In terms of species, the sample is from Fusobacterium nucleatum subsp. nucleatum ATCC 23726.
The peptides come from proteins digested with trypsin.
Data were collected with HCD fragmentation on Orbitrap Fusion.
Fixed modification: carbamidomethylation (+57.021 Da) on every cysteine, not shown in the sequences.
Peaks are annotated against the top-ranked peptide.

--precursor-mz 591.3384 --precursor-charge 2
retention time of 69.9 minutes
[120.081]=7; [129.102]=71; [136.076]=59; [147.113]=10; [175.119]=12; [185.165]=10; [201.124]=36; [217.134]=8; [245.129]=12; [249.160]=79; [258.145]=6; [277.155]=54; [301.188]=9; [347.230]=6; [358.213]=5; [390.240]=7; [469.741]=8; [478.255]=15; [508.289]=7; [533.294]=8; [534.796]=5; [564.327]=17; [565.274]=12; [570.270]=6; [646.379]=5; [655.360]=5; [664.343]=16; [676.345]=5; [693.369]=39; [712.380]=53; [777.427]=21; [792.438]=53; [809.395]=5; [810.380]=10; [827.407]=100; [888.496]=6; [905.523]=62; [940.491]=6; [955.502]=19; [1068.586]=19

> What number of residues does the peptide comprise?
9 amino acid residues.

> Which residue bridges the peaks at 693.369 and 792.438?
Measured gap 99.069 versus residue mass 99.068: a match to valine (V).

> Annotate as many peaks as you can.
147.11: y1
564.33: y4
693.37: y5
792.44: y6
905.52: y7
1068.59: y8
534.80: y8++
277.16: b2
390.24: b3
129.10: y1-H2O
676.35: y5-NH3
888.50: y7-NH3
249.16: a2
120.08: Imm-F
136.08: Imm-Y

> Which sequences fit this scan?
IYLVENFRK
Estimated probability: 0.99